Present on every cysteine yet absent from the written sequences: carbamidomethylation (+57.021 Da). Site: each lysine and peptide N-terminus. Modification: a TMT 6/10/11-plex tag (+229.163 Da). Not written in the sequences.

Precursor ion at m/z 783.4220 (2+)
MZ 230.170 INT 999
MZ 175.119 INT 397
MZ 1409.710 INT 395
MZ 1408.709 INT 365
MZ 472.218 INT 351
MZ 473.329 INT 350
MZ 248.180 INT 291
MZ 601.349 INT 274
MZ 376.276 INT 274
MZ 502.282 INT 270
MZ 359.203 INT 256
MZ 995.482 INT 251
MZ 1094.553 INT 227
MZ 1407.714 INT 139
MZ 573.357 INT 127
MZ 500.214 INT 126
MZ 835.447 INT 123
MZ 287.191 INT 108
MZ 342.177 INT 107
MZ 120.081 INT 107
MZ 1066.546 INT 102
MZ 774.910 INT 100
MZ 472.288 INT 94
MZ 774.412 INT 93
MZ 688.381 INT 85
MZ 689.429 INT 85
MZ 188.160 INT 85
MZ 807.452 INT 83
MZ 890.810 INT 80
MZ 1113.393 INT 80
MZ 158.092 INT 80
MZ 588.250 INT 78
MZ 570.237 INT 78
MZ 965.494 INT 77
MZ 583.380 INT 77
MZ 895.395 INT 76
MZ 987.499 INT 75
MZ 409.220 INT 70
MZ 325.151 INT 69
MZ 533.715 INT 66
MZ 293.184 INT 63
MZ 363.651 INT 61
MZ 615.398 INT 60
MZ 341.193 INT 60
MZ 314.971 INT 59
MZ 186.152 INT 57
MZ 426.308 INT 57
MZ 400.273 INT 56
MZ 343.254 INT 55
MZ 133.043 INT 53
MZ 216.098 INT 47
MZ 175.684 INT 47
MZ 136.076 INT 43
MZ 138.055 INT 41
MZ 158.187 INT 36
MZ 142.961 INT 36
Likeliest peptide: GTNVSFCVLPSR
Assignment confidence: 99%
PTMs: only the fixed ones | Molecular formula: C65[13C]4H113N18[15N]O20S | Calculated mass: 1564.8235 Da | Share of listed intensity explained: 50% | Backbone bonds with an ion: 9 of 11 | Taxon: Homo sapiens | Observed mass: 1564.829 Da | Stretches of unproven order: T2-N3, P10-S11
Peak identities:
ion	m/z
immonium F	120.081
immonium C(cam)	133.043
y1-NH3	158.092
y1	175.119
tag ion	230.170
b1	287.191
y3-H2O	341.193
y3-NH3	342.177
y3	359.203
y4	472.288
b3	502.282
a4	573.357
b4	601.349
b5	688.381
precursor-H2O++	774.412
precursor-NH3++	774.910
a6	807.452
b6	835.447
y8	965.494
b7	995.482
b8	1094.553

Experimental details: Sample source (organism): Homo sapiens. Sample details: material: lung tissue; clinical group: never-smoker lung adenocarcinoma without EGFR or ALK alteration; extract: tryptic peptides, high-pH reversed-phase fraction, global proteome; fraction: 6. Digestion: trypsin. Measured on Q Exactive (HCD).